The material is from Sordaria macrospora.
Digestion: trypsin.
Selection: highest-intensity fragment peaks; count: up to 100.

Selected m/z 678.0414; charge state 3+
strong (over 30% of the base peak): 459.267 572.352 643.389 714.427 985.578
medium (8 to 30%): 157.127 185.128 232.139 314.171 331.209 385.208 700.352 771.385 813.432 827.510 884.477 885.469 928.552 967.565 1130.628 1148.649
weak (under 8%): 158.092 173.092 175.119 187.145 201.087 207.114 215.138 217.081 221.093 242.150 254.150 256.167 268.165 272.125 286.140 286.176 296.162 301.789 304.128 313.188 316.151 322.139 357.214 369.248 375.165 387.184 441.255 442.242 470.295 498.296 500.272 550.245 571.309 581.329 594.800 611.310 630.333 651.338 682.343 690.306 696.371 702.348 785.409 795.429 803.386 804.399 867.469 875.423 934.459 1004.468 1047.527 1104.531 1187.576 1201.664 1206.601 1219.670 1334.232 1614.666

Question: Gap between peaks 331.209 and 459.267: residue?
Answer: A gap of 128.058 fits glutamine (Q), residue mass 128.059.

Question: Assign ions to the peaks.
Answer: 158.092: y1-NH3; 173.092: int(AE-CO); 175.119: y1; 185.128: b2; 187.145: int(IT-CO); 201.087: int(AE); 215.138: int(IT); 217.081: int(TD); 221.093: int(YG); 232.139: y2; 242.150: int(IQ); 256.167: int(LAA); 272.125: int(AEA); 286.140: int(DVA); 286.176: a3; 296.162: b3-H2O; 304.128: int(YGT-H2O); 313.188: int(AIQ); 314.171: b3; 316.151: int(TDV); 322.139: int(YGT); 331.209: y3; 357.214: a4; 369.248: int(LAAI); 385.208: b4; 387.184: int(TDVA); 441.255: y4-H2O; 442.242: y4-NH3; 459.267: y4; 470.295: a5; 498.296: b5; 572.352: y5; 581.329: b6-H2O; 643.389: y6; 714.427: y7; 795.429: b8-H2O; 813.432: b8; 827.510: y8; 884.477: b9; 928.552: y9; 967.565: y10-H2O; 985.578: y10; 1047.527: b10; 1130.628: y11-H2O; 1148.649: y11; 1201.664: y12-H2O; 1219.670: y12

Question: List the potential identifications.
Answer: LAEAITDVAYGTLAAIQVGR
Assignment confidence: 0.99

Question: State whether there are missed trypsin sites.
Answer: No, none.

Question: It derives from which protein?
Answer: glutaryl-CoA dehydrogenase (ETF) (SMACR_08739, A0A8S9A4F0), residues 339 to 358.